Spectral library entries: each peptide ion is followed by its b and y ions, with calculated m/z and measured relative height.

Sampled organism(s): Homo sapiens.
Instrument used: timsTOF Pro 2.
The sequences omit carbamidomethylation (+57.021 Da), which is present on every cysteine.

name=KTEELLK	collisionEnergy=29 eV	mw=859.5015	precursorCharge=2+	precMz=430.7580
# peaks
260.1969; 0.29 = y(2)
359.1925; 0.16 = b(3)
373.2809; 0.03 = y(3)
488.2351; 0.13 = b(4)
502.3235; 0.13 = y(4)
601.3192; 1.00 = b(5)
714.4033; 0.76 = b(6)
732.4138; 0.14 = y(6)

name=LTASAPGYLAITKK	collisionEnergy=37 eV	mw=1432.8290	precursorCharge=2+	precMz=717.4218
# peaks
373.2082; 0.31 = b(4)
376.2554; 0.43 = y(3)
489.3395; 0.38 = y(4)
560.3766; 0.23 = y(5)
673.4607; 0.20 = y(6)
893.5455; 0.37 = y(8)
990.5983; 1.00 = y(9)
1061.6354; 0.33 = y(10)
1148.6674; 0.25 = y(11)

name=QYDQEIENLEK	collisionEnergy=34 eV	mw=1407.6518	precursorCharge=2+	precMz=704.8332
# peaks
276.1554; 0.31 = y(2)
292.1292; 0.33 = b(2)
389.2395; 0.43 = y(3)
407.1561; 0.64 = b(3)
503.2824; 0.48 = y(4)
535.2147; 0.25 = b(4)
632.3250; 0.68 = y(5)
664.2573; 0.30 = b(5)
745.4091; 1.00 = y(6)
777.3414; 0.15 = b(6)
874.4517; 0.30 = y(7)
906.3840; 0.28 = b(7)
1002.5102; 0.36 = y(8)
1020.4269; 0.12 = b(8)
1117.5371; 0.59 = y(9)
1262.5536; 0.38 = b(10)
1280.6005; 0.24 = y(10)

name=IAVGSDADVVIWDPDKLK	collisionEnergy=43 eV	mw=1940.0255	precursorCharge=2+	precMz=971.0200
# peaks
260.1969; 0.29 = y(2)
284.1969; 0.65 = b(3)
341.2183; 0.35 = b(4)
388.2918; 0.22 = y(3)
428.2504; 0.39 = b(5)
543.2773; 0.68 = b(6)
600.3715; 0.78 = y(5)
614.3144; 0.15 = b(7)
715.3985; 0.31 = y(6)
729.3414; 0.36 = b(8)
828.4098; 0.59 = b(9)
901.4778; 1.00 = y(7)
927.4782; 0.64 = b(10)
1014.5618; 0.87 = y(8)
1040.5623; 0.24 = b(11)
1113.6302; 0.49 = y(9)
1212.6987; 0.23 = y(10)
1226.6416; 0.11 = b(12)
1327.7256; 0.19 = y(11)
1341.6685; 0.23 = b(13)
1398.7627; 0.25 = y(12)
1513.7897; 0.12 = y(13)
1600.8217; 0.18 = y(14)
1657.8431; 0.17 = y(15)

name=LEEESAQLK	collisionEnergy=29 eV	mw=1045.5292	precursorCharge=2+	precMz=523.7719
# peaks
243.1339; 0.18 = b(2)
372.1765; 0.14 = b(3)
388.2554; 0.17 = y(3)
459.2926; 0.15 = y(4)
546.3246; 0.15 = y(5)
659.2883; 0.13 = b(6)
675.3672; 0.17 = y(6)
787.3469; 0.15 = b(7)
804.4098; 1.00 = y(7)
933.4524; 0.45 = y(8)

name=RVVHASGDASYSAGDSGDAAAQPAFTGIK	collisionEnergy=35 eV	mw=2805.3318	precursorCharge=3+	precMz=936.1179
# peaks
354.2010; 0.76 = b(7)^2
492.3041; 0.54 = b(4)
615.7968; 0.79 = b(12)^2
651.3153; 0.94 = b(13)^2
733.4243; 0.15 = y(7)
780.8555; 0.40 = b(16)^2
822.4217; 1.00 = b(8)
866.8797; 0.85 = b(18)^2
893.4588; 0.11 = b(9)
932.5200; 0.71 = y(9)
937.9168; 0.52 = b(20)^2
1003.5571; 0.46 = y(10)
1037.4647; 0.39 = b(22)^2
1473.6718; 0.56 = b(15)

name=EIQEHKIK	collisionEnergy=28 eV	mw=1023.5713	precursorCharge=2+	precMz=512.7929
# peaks
243.1339; 0.70 = b(2)
388.2918; 0.41 = y(3)
525.3508; 0.57 = y(4)
637.2940; 0.23 = b(5)
654.3933; 0.44 = y(5)
765.3890; 0.39 = b(6)
782.4519; 1.00 = y(6)
878.4730; 0.44 = b(7)
895.5359; 0.43 = y(7)

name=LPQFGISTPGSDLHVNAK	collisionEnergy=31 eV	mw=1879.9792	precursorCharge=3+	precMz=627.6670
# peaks
284.6637; 0.45 = y(5)^2
341.2057; 0.44 = y(6)^2
431.2613; 0.33 = y(4)
442.2352; 0.22 = y(8)^2
486.2711; 0.27 = b(4)
519.2723; 1.00 = y(10)^2
543.2925; 0.57 = b(5)
568.3202; 0.45 = y(5)
569.7962; 0.56 = y(11)^2
613.3122; 0.43 = y(12)^2
656.3766; 0.18 = b(6)
681.4042; 0.13 = y(6)
698.3650; 0.35 = y(14)^2
725.8699; 0.27 = b(14)^2
743.4086; 0.27 = b(7)
771.8992; 0.54 = y(15)^2
775.4041; 0.35 = b(15)^2
796.4312; 0.15 = y(7)
832.4255; 0.27 = b(16)^2
835.9285; 0.24 = y(16)^2
844.4564; 0.46 = b(8)
883.4632; 0.52 = y(8)
884.4548; 0.40 = y(17)^2
940.4847; 0.32 = y(9)
941.5091; 0.33 = b(9)
1037.5375; 0.85 = y(10)
1225.6172; 0.08 = y(12)
1313.6736; 0.32 = b(13)

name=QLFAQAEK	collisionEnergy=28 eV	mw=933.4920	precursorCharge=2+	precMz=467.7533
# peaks
242.1499; 0.45 = b(2)
276.1554; 0.24 = y(2)
347.1925; 0.15 = y(3)
389.2183; 0.04 = b(3)
460.2554; 0.19 = b(4)
475.2511; 0.68 = y(4)
546.2882; 0.80 = y(5)
588.3140; 0.15 = b(5)
659.3511; 0.08 = b(6)
693.3566; 1.00 = y(6)
788.3937; 0.04 = b(7)
806.4407; 0.09 = y(7)

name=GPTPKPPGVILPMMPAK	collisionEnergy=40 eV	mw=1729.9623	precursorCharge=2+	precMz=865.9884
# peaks
315.2027; 0.86 = y(3)
674.3364; 0.90 = y(6)
831.4723; 1.00 = b(9)
1153.6472; 0.82 = y(11)
1250.7000; 0.20 = y(12)